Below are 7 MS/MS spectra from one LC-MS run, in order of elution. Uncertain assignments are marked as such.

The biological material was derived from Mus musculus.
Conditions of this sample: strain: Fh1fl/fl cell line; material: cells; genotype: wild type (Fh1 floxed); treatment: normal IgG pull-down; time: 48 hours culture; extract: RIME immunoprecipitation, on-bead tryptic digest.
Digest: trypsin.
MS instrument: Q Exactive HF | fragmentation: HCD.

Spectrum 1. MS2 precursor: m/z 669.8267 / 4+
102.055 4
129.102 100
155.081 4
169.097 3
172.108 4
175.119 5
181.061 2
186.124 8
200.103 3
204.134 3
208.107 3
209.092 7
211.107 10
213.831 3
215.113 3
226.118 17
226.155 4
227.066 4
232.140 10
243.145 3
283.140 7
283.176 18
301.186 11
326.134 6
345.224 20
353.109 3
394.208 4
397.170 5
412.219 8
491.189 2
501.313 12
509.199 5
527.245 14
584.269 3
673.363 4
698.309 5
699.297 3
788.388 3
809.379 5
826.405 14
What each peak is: 129.102 [y1-H2O], 283.176 [y3-H2O], 826.405 [y8-H2O], 301.186 [y3], 211.107 [b2], 186.124 [y2-H2O], 326.134 [b3], 397.170 [b4], 102.055 [imm E], 204.134 [y2]
Top candidate: LN(-17.03)DAQAPKEEDNNKPGKEDGNKPGK
Estimated confidence: speculative
Other possibilities: none
Observed mass: 2675.278 Da

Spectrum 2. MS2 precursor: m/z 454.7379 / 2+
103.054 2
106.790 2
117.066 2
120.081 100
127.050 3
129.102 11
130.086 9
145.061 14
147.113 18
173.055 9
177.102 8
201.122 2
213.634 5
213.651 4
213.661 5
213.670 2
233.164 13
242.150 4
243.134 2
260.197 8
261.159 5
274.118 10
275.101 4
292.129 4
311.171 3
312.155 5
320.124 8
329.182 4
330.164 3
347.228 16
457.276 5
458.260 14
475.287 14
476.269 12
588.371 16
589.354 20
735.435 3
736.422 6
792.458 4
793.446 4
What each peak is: 120.081 [imm F], 589.354 [y5], 147.113 [y1], 347.228 [y3], 458.260 [y4-H2O], 145.061 [a2], 233.164 [int. FI-CO], 476.269 [y4], 129.102 [y1-H2O], 173.055 [b2], 130.086 [y1-NH3], 320.124 [b3], 260.197 [y2], 736.422 [y6], 312.155 [int. IQ(+0.98)S-H2O], 261.159 [int. FI], 793.446 [y7], 292.129 [a3], 330.164 [int. IQ(+0.98)S], 243.134 [int. IQ(+0.98)], 201.122 [int. SL]
Top candidate: N(+0.98)GFIQ(+0.98)SLK
Estimated confidence: fair
Other possibilities: N(+0.98)GFIQSLK as its M+1 isotope (speculative)
Observed mass: 907.461 Da

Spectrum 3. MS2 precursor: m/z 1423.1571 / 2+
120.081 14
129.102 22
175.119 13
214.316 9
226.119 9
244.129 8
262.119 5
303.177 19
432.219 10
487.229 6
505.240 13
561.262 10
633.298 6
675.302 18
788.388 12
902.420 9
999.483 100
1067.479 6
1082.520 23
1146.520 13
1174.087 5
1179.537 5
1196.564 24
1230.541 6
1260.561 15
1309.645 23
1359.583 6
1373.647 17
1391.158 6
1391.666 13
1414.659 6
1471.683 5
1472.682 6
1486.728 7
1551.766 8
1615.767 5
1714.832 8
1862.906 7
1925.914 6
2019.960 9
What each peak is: 999.483 [y8], 1196.564 [y10-CH4SO], 1082.520 [y9-CH4SO], 1309.645 [y11-CH4SO], 303.177 [y2], 675.302 [y5], 1373.647 [y11], 1260.561 [y10], 120.081 [imm F], 505.240 [b4], 175.119 [y1], 1146.520 [y9], 1391.666 [p-CH4SO^2 isotope], 788.388 [y6], 561.262 [y4], 432.219 [y3], 1551.766 [y13-CH4SO], 1714.832 [y14-CH4SO], 244.129 [int. KD], 1486.728 [y12], 633.298 [b5], 1359.583 [b11], 1067.479 [b9], 1925.914 [y15], 487.229 [b4-H2O], 1230.541 [b10], 1391.158 [p-CH4SO^2], 262.119 [b2], 1615.767 [y13]
Top candidate: FNKDQQ(+0.98)SAFYEILNM(+15.99)PNLNEEQR
Estimated confidence: good
Other possibilities: FNKDQ(+0.98)QSAFYEILNM(+15.99)PNLNEEQR (speculative)
Chemical formula: C123H185N33O43S; Calculated monoisotopic mass: 2844.3025 Da; Observed mass: 2844.300 Da

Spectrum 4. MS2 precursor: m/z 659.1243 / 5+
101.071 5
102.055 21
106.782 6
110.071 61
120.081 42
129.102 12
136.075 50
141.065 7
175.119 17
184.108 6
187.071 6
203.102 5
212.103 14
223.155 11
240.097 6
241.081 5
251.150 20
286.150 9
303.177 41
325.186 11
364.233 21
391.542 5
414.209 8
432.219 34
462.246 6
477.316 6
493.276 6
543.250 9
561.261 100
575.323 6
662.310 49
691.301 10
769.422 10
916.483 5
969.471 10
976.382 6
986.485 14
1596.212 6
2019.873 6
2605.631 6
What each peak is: 561.261 [y4], 110.071 [imm H], 136.075 [imm Y], 662.310 [y5], 120.081 [imm F], 303.177 [y2], 432.219 [y3], 364.233 [int. ILH], 102.055 [imm E], 251.150 [int. LH], 175.119 [y1], 986.485 [y8], 212.103 [int. PN], 223.155 [int. LH-CO], 325.186 [int. LPN], 691.301 [b6], 543.250 [y4-H2O], 286.150 [y2-NH3], 414.209 [y3-H2O], 187.071 [b2], 477.316 [int. ILHL], 493.276 [int. EILH], 462.246 [int. HLPN], 184.108 [int. PN-CO], 101.071 [imm Q]
Top candidate: ADNKFN(+0.98)KEQQNAFYEILHLPNLTEEQR as its M+1 isotope
Estimated confidence: speculative
Other possibilities: ADNKFN(+0.98)KEQQN(+0.98)AFYEILHLPNLTEEQR (speculative); ADN(+0.98)KFNKEQQN(+0.98)AFYEILHLPNLTEEQR (speculative); ADNKFN(+0.98)KEQQ(+0.98)NAFYEILHLPNLTEEQR (speculative)
Observed mass: 3290.585 Da (M+1 peak)

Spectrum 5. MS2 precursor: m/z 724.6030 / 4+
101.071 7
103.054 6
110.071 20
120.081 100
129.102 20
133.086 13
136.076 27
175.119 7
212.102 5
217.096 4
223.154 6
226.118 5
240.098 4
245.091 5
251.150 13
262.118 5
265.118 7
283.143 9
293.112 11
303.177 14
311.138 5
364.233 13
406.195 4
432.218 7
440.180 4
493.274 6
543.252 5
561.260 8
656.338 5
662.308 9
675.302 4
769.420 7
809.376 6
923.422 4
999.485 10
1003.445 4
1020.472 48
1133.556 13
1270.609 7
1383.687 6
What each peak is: 120.081 [imm F], 1020.472 [y8], 136.076 [imm Y], 110.071 [imm H], 303.177 [y2], 251.150 [int. LH], 1133.556 [y9], 364.233 [int. ILH], 293.112 [int. YE], 283.143 [int. FY-CO], 662.308 [y5], 561.260 [y4], 175.119 [y1], 432.218 [y3], 265.118 [int. YE-CO], 101.071 [imm Q], 809.376 [y6], 1383.687 [y11], 223.154 [int. LH-CO], 493.274 [int. EILH], 212.102 [int. PN], 543.252 [y4-H2O], 311.138 [int. FY], 262.118 [b2], 245.091 [b2-NH3], 406.195 [int. YEI], 923.422 [y7], 440.180 [int. FYE], 1003.445 [y8-NH3]
Top candidate: FNKEQQNAFYEILHLPNFTEEQR
Estimated confidence: fair
Other possibilities: none
Observed mass: 2894.383 Da

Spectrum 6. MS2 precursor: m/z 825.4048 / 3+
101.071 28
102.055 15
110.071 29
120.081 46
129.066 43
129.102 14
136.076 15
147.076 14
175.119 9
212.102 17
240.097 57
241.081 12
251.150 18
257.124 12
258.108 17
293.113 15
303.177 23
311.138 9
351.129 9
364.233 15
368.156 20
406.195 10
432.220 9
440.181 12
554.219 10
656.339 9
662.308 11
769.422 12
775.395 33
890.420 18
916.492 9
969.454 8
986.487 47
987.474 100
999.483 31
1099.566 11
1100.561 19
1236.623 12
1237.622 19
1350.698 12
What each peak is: 987.474 [y8], 240.097 [b2-H2O], 120.081 [imm F], 775.395 [y6], 110.071 [imm H], 101.071 [imm Q], 303.177 [y2], 368.156 [b3-H2O], 1237.622 [y10], 1100.561 [y9], 251.150 [int. LH], 890.420 [y7], 258.108 [b2], 364.233 [int. ILH], 136.076 [imm Y], 293.113 [int. YE], 102.055 [a1], 257.124 [int. QQ], 241.081 [b2-NH3], 1350.698 [y11], 440.181 [int. FYE], 662.308 [y5], 554.219 [b5-NH3], 406.195 [int. YEI], 311.138 [int. FY], 175.119 [y1], 432.220 [y3], 969.454 [y8-H2O]
Top candidate: EQQNAFYEILHLPN(+0.98)LTEEQR as its M+1 isotope
Estimated confidence: fair
Other possibilities: EQQN(+0.98)AFYEILHLPN(+0.98)LTEEQR (speculative)
Observed mass: 2473.193 Da (M+1 peak)

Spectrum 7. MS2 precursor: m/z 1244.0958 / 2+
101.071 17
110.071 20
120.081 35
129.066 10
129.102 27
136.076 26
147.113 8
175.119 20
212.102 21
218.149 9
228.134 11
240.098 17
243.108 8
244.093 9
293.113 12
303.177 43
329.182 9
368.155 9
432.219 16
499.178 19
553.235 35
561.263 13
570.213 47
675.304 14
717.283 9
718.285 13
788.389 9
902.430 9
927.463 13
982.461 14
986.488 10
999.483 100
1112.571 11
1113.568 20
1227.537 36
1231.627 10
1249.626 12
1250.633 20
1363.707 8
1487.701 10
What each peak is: 999.483 [y8], 303.177 [y2], 120.081 [imm F], 136.076 [imm Y], 212.102 [int. PN], 1113.568 [y9 isotope], 175.119 [y1], 110.071 [imm H], 1250.633 [y10 isotope], 101.071 [imm Q], 432.219 [y3], 675.304 [y5], 982.461 [y8-NH3], 561.263 [y4], 293.113 [int. YE], 1249.626 [y10], 1112.571 [y9], 228.134 [int. NL], 1487.701 [b12], 902.430 [y7], 788.389 [y6], 244.093 [int. NE], 243.108 [int. QN]
Top candidate: EQ(+0.98)QNAFYEILHLPNLNEEQR as its M+1 isotope
Estimated confidence: tentative
Other possibilities: EQQ(+0.98)N(+0.98)AFYEILHLPNLNEEQR (tentative)
Observed mass: 2486.177 Da (M+1 peak)